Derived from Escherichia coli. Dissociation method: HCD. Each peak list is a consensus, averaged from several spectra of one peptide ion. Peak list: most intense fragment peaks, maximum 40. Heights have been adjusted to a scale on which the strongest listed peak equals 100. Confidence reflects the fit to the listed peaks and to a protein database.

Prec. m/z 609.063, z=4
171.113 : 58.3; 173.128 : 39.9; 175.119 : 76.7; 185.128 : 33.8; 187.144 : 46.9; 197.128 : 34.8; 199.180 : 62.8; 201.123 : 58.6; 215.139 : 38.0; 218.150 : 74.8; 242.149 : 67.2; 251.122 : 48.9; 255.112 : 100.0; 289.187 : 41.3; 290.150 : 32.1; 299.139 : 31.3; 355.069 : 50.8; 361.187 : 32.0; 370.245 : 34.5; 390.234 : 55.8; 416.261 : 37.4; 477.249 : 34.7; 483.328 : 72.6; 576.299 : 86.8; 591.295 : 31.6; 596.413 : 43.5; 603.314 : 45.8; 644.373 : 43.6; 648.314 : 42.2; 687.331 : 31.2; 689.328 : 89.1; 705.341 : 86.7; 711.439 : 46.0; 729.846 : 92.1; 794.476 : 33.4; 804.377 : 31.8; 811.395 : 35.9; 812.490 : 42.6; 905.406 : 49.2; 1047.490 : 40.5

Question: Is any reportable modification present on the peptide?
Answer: No.

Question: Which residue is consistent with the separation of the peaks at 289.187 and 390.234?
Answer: With a residue mass of 101.048, threonine (T) matches the gap of 101.047.

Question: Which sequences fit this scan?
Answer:
1. KQILLDTYYGRDYVEGETAAK: almost certain, 99%

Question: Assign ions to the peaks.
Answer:
- y2+, 218.150
- y3+, 289.187
- y4+, 390.234
- y6+, 576.299
- y7+, 705.341
- y12++, 648.314
- y13++, 729.846
- b3+, 370.245
- b4+, 483.328
- b5+, 596.413
- b6+, 711.439
- b7+, 812.490
- y2-NH3+, 201.123
- y7-H2O+, 687.331
- b7-H2O+, 794.476
- QI internal, 242.149

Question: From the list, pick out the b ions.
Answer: b3, b4, b5, b6 and b7.